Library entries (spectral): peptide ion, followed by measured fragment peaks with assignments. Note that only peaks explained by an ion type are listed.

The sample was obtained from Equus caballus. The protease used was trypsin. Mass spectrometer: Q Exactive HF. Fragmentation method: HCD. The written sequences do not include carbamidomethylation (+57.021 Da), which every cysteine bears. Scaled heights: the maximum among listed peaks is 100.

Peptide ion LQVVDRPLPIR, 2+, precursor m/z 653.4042
101.071	5 "Imm-Q"
158.092	5 "y(1)-NH3+"
175.119	66 "y(1)+"
183.150	6 "int PL-CO"
200.139	10 "int QV-CO"
211.144	4 "int PL"
225.124	9 "b(2)-NH3+"
228.135	16 "int QV"
242.150	52 "b(2)+"
341.220	13 "b(3)+"
368.231	11 "y(3)-NH3+"
376.251	100 "y(6)++"
385.255	8 "y(3)+"
532.832	4 "y(9)++"
595.391	30 "y(5)+"
644.397	6 "p-H2O++"
644.897	6 "p-NH3++"
711.416	10 "b(6)+"
734.471	9 "y(6)-NH3+"
751.498	4 "y(6)+"
849.498	16 "y(7)-NH3+"
893.562	5 "a(8)+"
921.560	10 "b(8)+"
948.564	24 "y(8)-NH3+"
1047.633	31 "y(9)-NH3+"
1103.696	27 "a(10)+"
1131.686	19 "b(10)+"
Match confidence: 0.99

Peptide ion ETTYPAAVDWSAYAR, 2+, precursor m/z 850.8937
136.075	38 "Imm-Y"
141.102	8 "int PA-CO"
143.118	17 "int AV-CO"
159.092	5 "Imm-W"
169.097	12 "int PA"
171.113	6 "int AV"
175.119	12 "y(1)+"
187.107	6 "int VD-CO"
213.087	12 "b(2)-H2O+"
215.102	6 "int VD"
231.097	5 "b(2)+"
237.123	8 "int TY-CO"
240.134	14 "int PAA"
265.119	4 "int TY"
314.134	44 "b(3)-H2O+"
339.202	5 "int PAAV"
454.228	6 "int PAAVD"
477.195	6 "b(4)-H2O+"
567.289	7 "y(5)+"
603.798	10 "y(11)++"
753.366	33 "y(6)+"
868.393	22 "y(7)+"
967.461	18 "y(8)+"
1038.498	21 "y(9)+"
1109.537	15 "y(10)+"
1206.588	100 "y(11)+"
1369.651	7 "y(12)+"
Match confidence: 0.90